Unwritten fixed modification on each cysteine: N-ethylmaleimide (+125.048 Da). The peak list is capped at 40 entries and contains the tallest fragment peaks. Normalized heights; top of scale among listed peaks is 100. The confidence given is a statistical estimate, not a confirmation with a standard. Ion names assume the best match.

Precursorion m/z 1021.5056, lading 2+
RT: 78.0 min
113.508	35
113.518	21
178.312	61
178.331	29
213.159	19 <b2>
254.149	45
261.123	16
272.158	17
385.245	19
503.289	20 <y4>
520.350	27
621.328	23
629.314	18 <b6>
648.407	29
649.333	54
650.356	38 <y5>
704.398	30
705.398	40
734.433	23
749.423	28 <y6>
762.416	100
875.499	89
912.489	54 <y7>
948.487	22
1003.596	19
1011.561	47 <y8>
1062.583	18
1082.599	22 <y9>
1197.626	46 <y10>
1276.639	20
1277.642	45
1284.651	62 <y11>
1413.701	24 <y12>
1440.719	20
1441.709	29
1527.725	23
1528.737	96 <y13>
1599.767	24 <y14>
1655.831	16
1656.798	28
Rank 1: VIETADESN(+0.98)AVYVFTNLR
Assignment confidence: confident
Other possibilities: nothing close
Modifications: deamidation on N9
Elemental formula: C90H140N22O32
Monoisotopic mass: 2041.0004 Da
Mass error: -1.8 ppm
Cleavages seen: 12 of 17
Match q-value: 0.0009
Neutral mass: 2040.997 Da
Residues the ladder does not order: V1-I2, E3-T4, T15-R18

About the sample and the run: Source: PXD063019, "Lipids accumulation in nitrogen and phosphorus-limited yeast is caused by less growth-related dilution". The study's record names Yarrowia lipolytica and Rhodotorula toruloides. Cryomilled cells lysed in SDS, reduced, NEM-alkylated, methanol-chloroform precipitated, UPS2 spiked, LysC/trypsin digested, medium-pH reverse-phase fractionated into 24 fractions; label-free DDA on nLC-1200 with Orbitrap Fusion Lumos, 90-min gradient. Recorded for this sample: strain: IFO0880; material: cells; method: label-free data-dependent acquisition, Orbitrap Fusion Lumos. Proteolytic enzyme: trypsin. Tandem mass spectra were obtained by HCD.